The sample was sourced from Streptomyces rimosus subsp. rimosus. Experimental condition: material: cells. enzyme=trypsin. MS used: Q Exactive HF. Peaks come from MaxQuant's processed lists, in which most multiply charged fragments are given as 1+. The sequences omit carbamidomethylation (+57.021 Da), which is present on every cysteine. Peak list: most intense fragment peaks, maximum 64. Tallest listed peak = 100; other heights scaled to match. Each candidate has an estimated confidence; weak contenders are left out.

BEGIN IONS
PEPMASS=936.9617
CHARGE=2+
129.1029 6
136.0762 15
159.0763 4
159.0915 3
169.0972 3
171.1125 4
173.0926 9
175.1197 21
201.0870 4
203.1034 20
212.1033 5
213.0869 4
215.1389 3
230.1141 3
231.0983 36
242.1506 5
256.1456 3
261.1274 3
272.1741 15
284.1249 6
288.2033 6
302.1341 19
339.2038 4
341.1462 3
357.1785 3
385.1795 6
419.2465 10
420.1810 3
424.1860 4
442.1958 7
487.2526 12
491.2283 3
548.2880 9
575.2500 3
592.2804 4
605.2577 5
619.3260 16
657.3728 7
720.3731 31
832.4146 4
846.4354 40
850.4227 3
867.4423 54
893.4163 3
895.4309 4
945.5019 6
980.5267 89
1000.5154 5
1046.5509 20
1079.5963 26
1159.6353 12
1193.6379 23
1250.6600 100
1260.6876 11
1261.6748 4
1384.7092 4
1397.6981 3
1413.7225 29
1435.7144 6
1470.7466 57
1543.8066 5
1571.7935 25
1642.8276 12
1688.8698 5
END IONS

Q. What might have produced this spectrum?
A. TEATGYGNVLFTAEMLR [high]

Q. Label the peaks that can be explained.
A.
* 175.1197 = y1 +R
* 288.2033 = y2 +L
* 419.2465 = y3 +M
* 548.2880 = y4 +E
* 619.3260 = y5 +A
* 720.3731 = y6 +T
* 867.4423 = y7 +F
* 980.5267 = y8 +L
* 1079.5963 = y9 +V
* 1193.6379 = y10 +N
* 1250.6600 = y11 +G
* 1413.7225 = y12 +Y
* 1470.7466 = y13 +G
* 1571.7935 = y14 +T
* 1642.8276 = y15 +A
* 231.0983 = b2 +TE
* 302.1341 = b3 +A
* 850.4227 = y7-17
* 213.0869 = b2-18
* 284.1249 = b3-18
* 442.1958 = b5-18
* 605.2577 = b6-18
* 203.1034 = a2
* 159.0763 = internal TG
* 173.0926 = internal AT
* 201.0870 = internal EA
* 212.1033 = internal ATG-18
* 230.1141 = internal ATG
* 136.0762 = immonium Y

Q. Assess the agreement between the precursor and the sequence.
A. Error in ppm: +0.1 (calculated m/z 936.9617).

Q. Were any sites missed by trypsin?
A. No missed cleavages.

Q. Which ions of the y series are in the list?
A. y1, y2, y3, y4, y5, y6, y7, y8, y9, y10, y11, y12, y13, y14 and y15.